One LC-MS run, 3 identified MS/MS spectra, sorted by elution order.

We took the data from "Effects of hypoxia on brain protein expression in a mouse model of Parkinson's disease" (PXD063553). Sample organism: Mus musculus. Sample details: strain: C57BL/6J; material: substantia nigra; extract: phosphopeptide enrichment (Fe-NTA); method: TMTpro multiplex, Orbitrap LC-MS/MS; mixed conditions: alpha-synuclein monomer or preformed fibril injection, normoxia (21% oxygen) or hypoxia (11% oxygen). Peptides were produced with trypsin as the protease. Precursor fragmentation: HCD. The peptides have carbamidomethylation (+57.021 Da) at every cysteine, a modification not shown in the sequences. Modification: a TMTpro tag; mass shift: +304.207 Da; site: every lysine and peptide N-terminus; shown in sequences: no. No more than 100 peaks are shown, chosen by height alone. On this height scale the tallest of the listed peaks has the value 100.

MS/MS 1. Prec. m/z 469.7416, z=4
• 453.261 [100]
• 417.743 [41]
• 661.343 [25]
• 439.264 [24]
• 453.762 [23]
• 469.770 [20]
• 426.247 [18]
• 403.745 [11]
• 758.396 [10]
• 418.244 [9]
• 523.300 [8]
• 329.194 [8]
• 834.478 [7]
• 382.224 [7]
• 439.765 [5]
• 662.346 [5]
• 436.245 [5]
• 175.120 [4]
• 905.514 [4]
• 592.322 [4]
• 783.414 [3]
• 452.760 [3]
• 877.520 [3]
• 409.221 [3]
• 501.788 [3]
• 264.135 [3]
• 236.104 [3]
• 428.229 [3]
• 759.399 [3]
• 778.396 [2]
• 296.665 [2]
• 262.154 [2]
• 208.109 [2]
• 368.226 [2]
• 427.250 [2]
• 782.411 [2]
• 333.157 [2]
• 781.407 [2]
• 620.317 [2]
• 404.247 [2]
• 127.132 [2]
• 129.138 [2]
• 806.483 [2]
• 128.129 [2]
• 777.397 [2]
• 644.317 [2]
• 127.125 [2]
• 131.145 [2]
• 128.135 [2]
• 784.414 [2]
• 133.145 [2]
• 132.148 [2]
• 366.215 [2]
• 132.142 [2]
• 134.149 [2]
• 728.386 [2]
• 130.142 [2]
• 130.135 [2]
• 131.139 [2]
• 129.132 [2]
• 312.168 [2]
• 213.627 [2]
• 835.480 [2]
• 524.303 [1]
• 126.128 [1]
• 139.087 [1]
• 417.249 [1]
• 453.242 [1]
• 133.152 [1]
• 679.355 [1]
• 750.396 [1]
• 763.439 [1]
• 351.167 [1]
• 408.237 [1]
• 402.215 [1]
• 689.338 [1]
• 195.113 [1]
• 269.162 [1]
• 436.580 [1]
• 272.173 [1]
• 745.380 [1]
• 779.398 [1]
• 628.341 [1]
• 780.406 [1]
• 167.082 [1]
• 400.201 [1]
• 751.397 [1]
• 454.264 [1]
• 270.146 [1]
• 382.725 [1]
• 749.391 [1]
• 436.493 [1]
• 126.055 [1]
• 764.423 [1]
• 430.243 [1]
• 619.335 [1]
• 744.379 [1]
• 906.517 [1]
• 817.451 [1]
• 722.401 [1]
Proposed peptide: RGSSAAAPPSS(+79.97)PPPGR, probability 0.95
Ions assigned:
ion	m/z
y1	175.120
y3	329.194
y4	426.247
y4 2+	213.627
y5	523.300
y5 2+	262.154
b5	763.439
b5 2+	382.224
b6	834.478
b6 2+	417.743
b7	905.514
b7 2+	453.261
b8 2+	501.788
y3-NH3	312.168
y4-H2O	408.237
y4-NH3	409.221
y6-H3PO4	592.322
y6-H3PO4 2+	296.665
y7-H3PO4	679.355
b6-NH3	817.451
b11-H3PO4 2+	628.341
a6	806.483
a7	877.520
PP internal	195.113
tag reporter	126.128
tag reporter	127.125
tag reporter	127.132
tag reporter	128.129
tag reporter	128.135
tag reporter	129.132
tag reporter	129.138
tag reporter	130.135
tag reporter	130.142
tag reporter	131.139
tag reporter	131.145
tag reporter	132.142
tag reporter	132.148
tag reporter	133.145
tag reporter	133.152
tag reporter	134.149
b5 2+ M+1	382.725
b6 2+ M+1	418.244
y4 M+1	427.250
b7 2+ M+1	453.762
b7 2+ M+2	454.264
y5 M+1	524.303
b6 M+1	835.480
b7 M+1	906.517

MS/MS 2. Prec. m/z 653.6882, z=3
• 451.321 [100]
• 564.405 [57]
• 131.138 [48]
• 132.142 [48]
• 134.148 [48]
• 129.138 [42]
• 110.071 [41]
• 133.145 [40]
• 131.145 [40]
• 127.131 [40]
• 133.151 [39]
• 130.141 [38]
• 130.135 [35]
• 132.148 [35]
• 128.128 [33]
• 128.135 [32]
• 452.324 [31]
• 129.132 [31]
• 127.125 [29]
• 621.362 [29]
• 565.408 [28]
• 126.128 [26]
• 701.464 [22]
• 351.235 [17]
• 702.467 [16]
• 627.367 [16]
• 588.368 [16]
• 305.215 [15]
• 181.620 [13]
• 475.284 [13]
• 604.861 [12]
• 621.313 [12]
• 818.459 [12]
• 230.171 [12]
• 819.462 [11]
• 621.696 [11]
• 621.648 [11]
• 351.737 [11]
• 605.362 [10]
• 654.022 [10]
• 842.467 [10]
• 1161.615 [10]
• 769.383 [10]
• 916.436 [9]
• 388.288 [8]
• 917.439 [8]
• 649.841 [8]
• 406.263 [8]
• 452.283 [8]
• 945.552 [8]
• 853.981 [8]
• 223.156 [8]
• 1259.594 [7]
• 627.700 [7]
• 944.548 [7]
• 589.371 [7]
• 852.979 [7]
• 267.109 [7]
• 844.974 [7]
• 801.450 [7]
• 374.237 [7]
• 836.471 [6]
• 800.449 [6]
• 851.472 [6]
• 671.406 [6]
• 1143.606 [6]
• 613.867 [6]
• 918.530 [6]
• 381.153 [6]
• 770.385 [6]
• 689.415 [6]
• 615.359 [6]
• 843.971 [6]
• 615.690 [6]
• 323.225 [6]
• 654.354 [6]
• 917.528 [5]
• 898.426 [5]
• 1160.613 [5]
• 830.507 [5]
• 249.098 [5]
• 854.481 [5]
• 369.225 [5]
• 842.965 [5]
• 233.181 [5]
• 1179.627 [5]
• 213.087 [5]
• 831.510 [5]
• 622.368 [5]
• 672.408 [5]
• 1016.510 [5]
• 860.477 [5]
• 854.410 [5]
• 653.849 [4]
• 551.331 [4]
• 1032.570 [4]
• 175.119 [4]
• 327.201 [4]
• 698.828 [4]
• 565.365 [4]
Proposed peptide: TS(+79.97)ITEVNEHIK, probability 0.95
Ions assigned:
ion	m/z
y1	451.321
y2	564.405
y3	701.464
y3 2+	351.235
y4	830.507
y5	944.548
b1	406.263
b5	916.436
b2-H3PO4	475.284
b3-H3PO4	588.368
b4-H3PO4	689.415
b4-H2O	769.383
b5-H3PO4	818.459
b5-H2O	898.426
b6-H3PO4	917.528
b8-H3PO4	1160.613
EH-H2O internal	249.098
EH internal	267.109
NEH internal	381.153
imm H	110.071
intact tag	305.215
tag reporter	126.128
tag reporter	127.125
tag reporter	127.131
tag reporter	128.128
tag reporter	128.135
tag reporter	129.132
tag reporter	129.138
tag reporter	130.135
tag reporter	130.141
tag reporter	131.138
tag reporter	131.145
tag reporter	132.142
tag reporter	132.148
tag reporter	133.145
tag reporter	133.151
tag reporter	134.148
y3 2+ M+1	351.737
y1 M+1	452.324
y2 M+1	565.408
b3-H3PO4 M+1	589.371
y3 M+1	702.467
b4-H2O M+1	770.385
b5-H3PO4 M+1	819.462
y4 M+1	831.510
b5 M+1	917.439
b6-H3PO4 M+1	918.530
y5 M+1	945.552

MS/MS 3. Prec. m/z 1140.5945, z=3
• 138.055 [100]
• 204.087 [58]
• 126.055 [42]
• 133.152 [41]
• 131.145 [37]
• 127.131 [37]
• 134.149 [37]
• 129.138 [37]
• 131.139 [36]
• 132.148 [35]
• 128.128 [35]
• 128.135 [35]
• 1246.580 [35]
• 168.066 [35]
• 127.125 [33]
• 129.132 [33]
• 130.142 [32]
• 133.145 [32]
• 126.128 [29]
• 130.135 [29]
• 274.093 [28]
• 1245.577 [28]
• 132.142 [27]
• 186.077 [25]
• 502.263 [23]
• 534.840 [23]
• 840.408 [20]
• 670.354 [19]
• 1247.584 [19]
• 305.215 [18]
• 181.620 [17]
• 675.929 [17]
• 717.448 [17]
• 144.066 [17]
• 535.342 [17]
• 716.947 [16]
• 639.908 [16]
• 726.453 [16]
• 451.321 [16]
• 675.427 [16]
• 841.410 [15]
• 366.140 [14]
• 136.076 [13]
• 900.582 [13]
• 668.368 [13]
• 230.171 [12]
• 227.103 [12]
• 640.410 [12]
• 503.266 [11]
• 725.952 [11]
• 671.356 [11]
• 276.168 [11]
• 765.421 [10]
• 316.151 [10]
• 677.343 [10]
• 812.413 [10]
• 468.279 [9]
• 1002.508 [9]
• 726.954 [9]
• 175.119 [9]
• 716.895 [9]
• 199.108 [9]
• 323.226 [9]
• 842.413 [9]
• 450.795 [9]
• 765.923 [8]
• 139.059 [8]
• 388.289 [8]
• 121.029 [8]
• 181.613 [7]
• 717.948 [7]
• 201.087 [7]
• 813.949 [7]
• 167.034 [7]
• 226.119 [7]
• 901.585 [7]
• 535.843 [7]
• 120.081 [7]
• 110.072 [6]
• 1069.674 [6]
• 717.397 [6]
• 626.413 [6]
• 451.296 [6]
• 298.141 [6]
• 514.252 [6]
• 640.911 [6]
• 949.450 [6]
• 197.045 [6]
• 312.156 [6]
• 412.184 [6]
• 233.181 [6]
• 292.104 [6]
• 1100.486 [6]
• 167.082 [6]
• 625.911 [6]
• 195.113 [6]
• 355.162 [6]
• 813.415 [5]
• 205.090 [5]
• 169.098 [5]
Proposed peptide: YKPAPLATLPSTLDPAEYDVS(+79.97)PETR, probability 0.99
Ions assigned:
ion	m/z
y1	175.119
y2	276.168
y4	502.263
b1	468.279
b2	900.582
b2 2+	450.795
b4 2+	534.840
b6 2+	639.908
b7 2+	675.427
b8 2+	725.952
y6-H3PO4	670.354
y11-H3PO4	1245.577
b8-H2O 2+	716.947
PAE internal	298.141
PSTLD internal	514.252
imm Y	136.076
intact tag	305.215
tag reporter	126.128
tag reporter	127.125
tag reporter	127.131
tag reporter	128.128
tag reporter	128.135
tag reporter	129.132
tag reporter	129.138
tag reporter	130.135
tag reporter	130.142
tag reporter	131.139
tag reporter	131.145
tag reporter	132.142
tag reporter	132.148
tag reporter	133.145
tag reporter	133.152
tag reporter	134.149
b2 2+ M+1	451.296
y4 M+1	503.266
b4 2+ M+1	535.342
b4 2+ M+2	535.843
b6 2+ M+1	640.410
b6 2+ M+2	640.911
y6-H3PO4 M+1	671.356
b7 2+ M+1	675.929
b8-H2O 2+ M+1	717.448
b8-H2O 2+ M+2	717.948
b8 2+ M+1	726.453
b8 2+ M+2	726.954
b2 M+1	901.585
y11-H3PO4 M+1	1246.580
y11-H3PO4 M+2	1247.584